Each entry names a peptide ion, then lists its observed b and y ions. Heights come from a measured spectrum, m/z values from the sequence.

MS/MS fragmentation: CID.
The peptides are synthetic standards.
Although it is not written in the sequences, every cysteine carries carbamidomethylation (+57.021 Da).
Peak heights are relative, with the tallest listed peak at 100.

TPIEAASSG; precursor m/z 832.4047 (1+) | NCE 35
250.10 : 1.00% = y3
312.19 : 4.00% = b3
392.18 : 2.00% = y5
441.23 : 29.00% = b4
512.27 : 40.99% = b5
521.22 : 13.00% = y6
583.31 : 100.00% = b6
634.30 : 54.00% = y7
670.34 : 39.99% = b7
731.36 : 3.00% = y8
757.37 : 34.01% = b8

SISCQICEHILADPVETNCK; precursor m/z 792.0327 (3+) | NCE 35
424.20 : 17.50% = y7^2+
448.19 : 5.00% = b4
481.72 : 7.50% = y8^2+
522.23 : 5.00% = y4
558.23 : 7.50% = b9^2+
614.78 : 12.50% = b10^2+
651.28 : 7.50% = y5
671.32 : 17.50% = b11^2+
689.33 : 17.50% = b6
698.85 : 7.50% = y12^2+
706.84 : 10.00% = b12^2+
750.35 : 7.50% = y6
763.37 : 20.00% = y13^2+
812.88 : 10.00% = b14^2+
843.38 : 15.00% = y14^2+
847.40 : 42.50% = y7
849.36 : 2.50% = b7
862.41 : 5.00% = b15^2+
899.93 : 22.50% = y15^2+
926.93 : 10.00% = b16^2+
962.42 : 25.00% = y8
963.96 : 15.00% = y16^2+
978.40 : 5.00% = b8
1033.46 : 42.50% = y9
1034.48 : 7.50% = b18^2+
1043.97 : 15.00% = y17^2+
1087.49 : 100.00% = y18^2+
1114.49 : 5.00% = b19^2+
1146.55 : 5.00% = y10
1341.63 : 2.50% = b11
1527.69 : 5.00% = b13

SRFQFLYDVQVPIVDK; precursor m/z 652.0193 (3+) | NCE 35
244.14 : 1.00% = b2
262.14 : 9.00% = y2
286.18 : 2.00% = y5^2+
335.71 : 2.00% = y6^2+
361.21 : 6.00% = y3
390.21 : 11.00% = b6^2+
391.21 : 3.00% = b3
399.74 : 5.00% = y7^2+
449.27 : 10.00% = y8^2+
471.75 : 18.99% = b7^2+
474.29 : 2.00% = y4
506.79 : 9.00% = y9^2+
519.27 : 4.00% = b4
529.26 : 25.00% = b8^2+
571.34 : 79.00% = y5
578.79 : 64.01% = b9^2+
588.32 : 12.00% = y10^2+
642.82 : 24.00% = b10^2+
666.34 : 5.00% = b5
670.41 : 52.00% = y6
692.36 : 100.00% = b11^2+
718.40 : 2.00% = y12^2+
740.88 : 2.00% = b12^2+
779.42 : 15.00% = b6
782.42 : 5.00% = y13^2+
797.42 : 13.00% = b13^2+
798.47 : 79.98% = y7
846.96 : 32.01% = b14^2+
855.96 : 1.00% = y14^2+
897.54 : 9.00% = y8
904.47 : 8.00% = b15^2+
942.48 : 11.00% = b7
1012.57 : 11.00% = y9
1057.51 : 15.00% = b8
1156.58 : 7.00% = b9
1175.63 : 6.00% = y10
1284.64 : 1.00% = b10
1383.71 : 2.00% = b11